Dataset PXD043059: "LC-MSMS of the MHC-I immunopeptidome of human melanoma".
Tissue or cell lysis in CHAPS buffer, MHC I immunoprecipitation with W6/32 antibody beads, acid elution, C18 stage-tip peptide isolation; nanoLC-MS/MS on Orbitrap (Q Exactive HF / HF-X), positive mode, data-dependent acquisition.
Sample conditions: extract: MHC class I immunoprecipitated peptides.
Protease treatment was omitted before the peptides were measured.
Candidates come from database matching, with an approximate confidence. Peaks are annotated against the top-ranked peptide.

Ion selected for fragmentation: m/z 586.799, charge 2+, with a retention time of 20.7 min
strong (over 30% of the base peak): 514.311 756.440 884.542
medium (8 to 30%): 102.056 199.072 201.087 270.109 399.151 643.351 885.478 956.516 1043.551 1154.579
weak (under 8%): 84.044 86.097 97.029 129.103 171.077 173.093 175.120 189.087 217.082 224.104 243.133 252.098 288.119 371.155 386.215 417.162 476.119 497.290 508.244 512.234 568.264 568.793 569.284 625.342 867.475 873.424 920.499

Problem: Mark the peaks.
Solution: {"y(4)": 514.311, "y(5)": 643.351, "y(6)": 756.440, "y(7)": 885.478, "y(8)": 956.516, "y(9)": 1043.551, "b(2)": 217.082, "b(3)": 288.119, "b(4)": 417.162, "y(1)-H2O": 129.103, "y(4)-NH3": 497.290, "y(5)-H2O": 625.342, "y(7)-H2O": 867.475, "b(2)-H2O": 199.072, "b(3)-H2O": 270.109, "b(4)-H2O": 399.151, "b(5)-H2O": 512.234, "a(1)": 102.056, "a(2)": 189.087, "AE-CO internal": 173.093, "AE internal": 201.087, "EI internal": 243.133, "imm E-H2O": 84.044, "imm L/I": 86.097}

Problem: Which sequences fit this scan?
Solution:
  ESAEIEPRNK	confident, 99%

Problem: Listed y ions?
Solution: y4, y5, y6, y7, y8 and y9.